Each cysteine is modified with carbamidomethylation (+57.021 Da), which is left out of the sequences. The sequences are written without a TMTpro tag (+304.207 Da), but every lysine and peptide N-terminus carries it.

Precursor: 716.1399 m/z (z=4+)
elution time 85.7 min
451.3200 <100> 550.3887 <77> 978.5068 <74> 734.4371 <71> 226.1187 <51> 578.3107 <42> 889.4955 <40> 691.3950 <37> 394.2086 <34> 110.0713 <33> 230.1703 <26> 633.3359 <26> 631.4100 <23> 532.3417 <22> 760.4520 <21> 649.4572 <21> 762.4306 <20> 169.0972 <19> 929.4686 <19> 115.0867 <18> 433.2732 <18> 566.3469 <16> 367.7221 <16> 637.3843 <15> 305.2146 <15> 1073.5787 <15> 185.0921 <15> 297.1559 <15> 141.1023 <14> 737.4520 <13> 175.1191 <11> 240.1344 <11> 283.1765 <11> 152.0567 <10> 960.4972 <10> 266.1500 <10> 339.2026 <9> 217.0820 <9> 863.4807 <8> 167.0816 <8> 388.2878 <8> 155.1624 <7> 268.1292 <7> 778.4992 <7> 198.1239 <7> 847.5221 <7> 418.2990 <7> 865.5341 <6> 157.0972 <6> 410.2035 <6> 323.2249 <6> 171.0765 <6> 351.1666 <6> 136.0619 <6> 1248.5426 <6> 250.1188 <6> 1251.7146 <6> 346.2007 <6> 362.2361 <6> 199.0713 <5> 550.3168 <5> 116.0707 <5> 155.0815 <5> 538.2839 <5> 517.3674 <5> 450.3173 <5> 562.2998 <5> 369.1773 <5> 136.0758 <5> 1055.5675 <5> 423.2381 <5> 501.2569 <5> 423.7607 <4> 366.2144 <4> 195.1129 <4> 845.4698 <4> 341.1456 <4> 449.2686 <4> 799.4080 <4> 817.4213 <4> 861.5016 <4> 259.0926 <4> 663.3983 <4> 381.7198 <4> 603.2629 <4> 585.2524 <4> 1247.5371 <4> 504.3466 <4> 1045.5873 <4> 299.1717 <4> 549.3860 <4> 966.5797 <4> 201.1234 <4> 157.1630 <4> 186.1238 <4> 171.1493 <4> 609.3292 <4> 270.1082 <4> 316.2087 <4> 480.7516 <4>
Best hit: GSELATDPPAQPAAPSTTSEVVK - confident
Chemical formula: C112[13C]14H207N27[15N]4O43
Intensity explained: 42%
Cleavages seen: 15 of 22
Source protein: Membrane-associated phosphatidylinositol transfer protein 1 (PITPNM1, O00562)
Residues: 805-827
Species: Homo sapiens
Precursor neutral mass: 2860.530 Da
Residues whose order the peaks leave open: A10-A14, P15-T17
Fragment assignments:
- 240.1344: PAA internal
- 266.1500: PPA internal
- 297.1559: PAQ internal
- 305.2146: tag ion
- 362.2361: b1
- 394.2086: PPAQ internal
- 433.2732: y5²⁺
- 449.2686: b2
- 451.3200: y1
- 550.3168: a3
- 550.3887: y2
- 562.2998: PPAQPA internal
- 578.3107: b3
- 603.2629: PSTTSE internal
- 649.4572: y3
- 663.3983: a4
- 691.3950: b4
- 762.4306: b5
- 778.4992: y4
- 845.4698: y14²⁺
- 847.5221: y5-H2O
- 863.4807: b6
- 865.5341: y5
- 960.4972: b7-H2O
- 966.5797: y6
- 978.5068: b7
- 1251.7146: y9
Likely interfering peptide: QVVEEPSPQLPADK/3 at m/z 715.74, with b2 532.3417, y2 566.3469, b3 631.4100, y3 637.3843, y4 734.4371, b4 760.4520, b5 889.4955, b7 1073.5787

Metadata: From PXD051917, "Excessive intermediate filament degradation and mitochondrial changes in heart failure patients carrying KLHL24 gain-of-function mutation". The sample was obtained from Homo sapiens. The proteins had been digested by trypsin. Fragmentation by HCD; spectra measured on Orbitrap Exploris 480.